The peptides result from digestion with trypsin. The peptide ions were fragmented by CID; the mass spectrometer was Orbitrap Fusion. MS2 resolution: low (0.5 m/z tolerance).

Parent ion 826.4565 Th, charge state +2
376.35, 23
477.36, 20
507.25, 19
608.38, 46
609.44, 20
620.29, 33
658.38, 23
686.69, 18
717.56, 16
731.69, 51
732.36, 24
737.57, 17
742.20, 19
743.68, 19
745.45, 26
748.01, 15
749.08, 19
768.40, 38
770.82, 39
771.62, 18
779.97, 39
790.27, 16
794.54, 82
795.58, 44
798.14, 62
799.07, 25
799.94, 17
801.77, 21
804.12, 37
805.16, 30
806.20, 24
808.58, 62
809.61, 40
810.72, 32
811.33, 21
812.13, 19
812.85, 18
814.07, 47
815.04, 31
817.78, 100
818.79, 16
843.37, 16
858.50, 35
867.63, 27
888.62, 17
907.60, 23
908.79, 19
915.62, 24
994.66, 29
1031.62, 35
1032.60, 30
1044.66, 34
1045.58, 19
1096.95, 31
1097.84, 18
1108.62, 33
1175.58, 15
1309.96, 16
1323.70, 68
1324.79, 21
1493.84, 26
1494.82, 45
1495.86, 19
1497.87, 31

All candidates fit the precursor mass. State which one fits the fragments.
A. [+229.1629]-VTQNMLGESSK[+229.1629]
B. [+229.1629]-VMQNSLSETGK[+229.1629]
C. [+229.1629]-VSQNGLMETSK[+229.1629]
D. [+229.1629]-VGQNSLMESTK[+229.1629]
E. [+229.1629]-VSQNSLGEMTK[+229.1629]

Answer: E

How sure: 0.99
What each peak is:
- 817.78: precursor-H2O 2+
- 794.54: y5
- 1323.70: y10
- 608.38: y3
- 795.58: y5 13C
- 858.50: b6
- 1044.66: b8
- 1108.62: y8
- 994.66: y7
- 745.45: b5
- 915.62: b7
- 376.35: y1
- 907.60: y6
- 658.38: b4
- 1324.79: y10 13C
- 477.36: y2
- 609.44: y3 13C
- 1045.58: b8 13C
- 737.57: y4
- 1175.58: b9